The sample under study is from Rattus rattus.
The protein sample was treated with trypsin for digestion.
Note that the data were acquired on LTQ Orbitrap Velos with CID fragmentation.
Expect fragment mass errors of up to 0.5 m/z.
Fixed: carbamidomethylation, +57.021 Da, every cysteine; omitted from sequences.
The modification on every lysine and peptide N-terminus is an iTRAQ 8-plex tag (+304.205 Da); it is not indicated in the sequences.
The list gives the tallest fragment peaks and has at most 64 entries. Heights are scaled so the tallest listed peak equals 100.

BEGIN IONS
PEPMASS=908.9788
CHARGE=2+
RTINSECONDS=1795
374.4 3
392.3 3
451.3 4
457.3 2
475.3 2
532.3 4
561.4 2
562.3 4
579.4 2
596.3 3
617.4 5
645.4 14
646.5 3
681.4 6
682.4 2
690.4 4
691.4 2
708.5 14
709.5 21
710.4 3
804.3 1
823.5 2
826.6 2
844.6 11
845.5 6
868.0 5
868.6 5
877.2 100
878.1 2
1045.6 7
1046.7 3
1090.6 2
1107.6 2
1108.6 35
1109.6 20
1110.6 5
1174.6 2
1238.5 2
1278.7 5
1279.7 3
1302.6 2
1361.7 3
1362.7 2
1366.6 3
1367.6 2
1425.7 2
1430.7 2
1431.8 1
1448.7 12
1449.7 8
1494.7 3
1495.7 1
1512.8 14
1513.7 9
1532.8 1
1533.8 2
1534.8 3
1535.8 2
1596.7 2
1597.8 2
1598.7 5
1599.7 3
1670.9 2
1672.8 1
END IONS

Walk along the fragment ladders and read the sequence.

The precursor ion at m/z 908.9788 carries charge 2+, so its neutral mass is 1815.943 Da.

Take water plus a proton (19.018) as the start and read the y series from the C-terminus:
y1 451.3: +432.3 = K(+304.21)
y2 579.4: +128.1 = Q
y3 708.5: +129.1 = E
y4 823.5: +115.0 = D
y ion 1108.6: +285.1 = perhaps E + R, or V + W (order unknown)
y ion 1278.7: +170.1 = perhaps A + V, or G + L/I (order unknown)
Last y -> MH+ (whole peptide): 538.3 = perhaps A + Y, or F + S, or H + P, or M(+15.99) + S, after taking off the terminal +304.21 (order unknown)

Beginning at a proton (1.007), read the b ions from the N-terminus:
b1 392.3: +391.3 = S with the terminal +304.21
b3 596.3: +204.0 = perhaps F + G, or G + M(+15.99) (order unknown)
b4 709.5: +113.2 = L/I
b ion 1109.6: +400.1 = a gap, not read here
b ion 1366.6: +257.0 = perhaps A + W, or C(+57.02) + P, or E + Q, or R + T (order unknown)
MH+ less water exceeds the last b ion by 432.3, corresponding to K(+304.21)

The complement of y 1278.7 lies 147.0 from b 392.3: a gap consistent with F, or M(+15.99)
The complement of y 1278.7 lies 57.0 from b 596.3: G

So far the sequence reads S[gap 147.0]GL[gap 285.1]DEQK, with masses in place of the unread parts. L is written for L/I.

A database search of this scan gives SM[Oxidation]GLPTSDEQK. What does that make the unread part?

147.0 Da is M[Oxidation], whose residues add up to 147.035.
285.1 Da is PTS, whose residues add up to 285.132.
The whole peptide comes to 1815.950 Da, against 1815.943 measured.

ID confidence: very high, 99%
Fragment annotation: b1+ 392.3; y1+ 451.3; y2-H2O+ 561.4; y2-NH3+ 562.3; y2+ 579.4; b3+ 596.3; a4+ 681.4; y3-H2O+ 690.4; y3+ 708.5; b4+ 709.5; b4+ M+1 710.4; y4+ 823.5; y7-H2O+ 1090.6; y7+ 1108.6; b8+ 1109.6; b8+ M+1 1110.6; y9+ 1278.7; y9+ M+1 1279.7; b10+ 1366.6; b10+ M+1 1367.6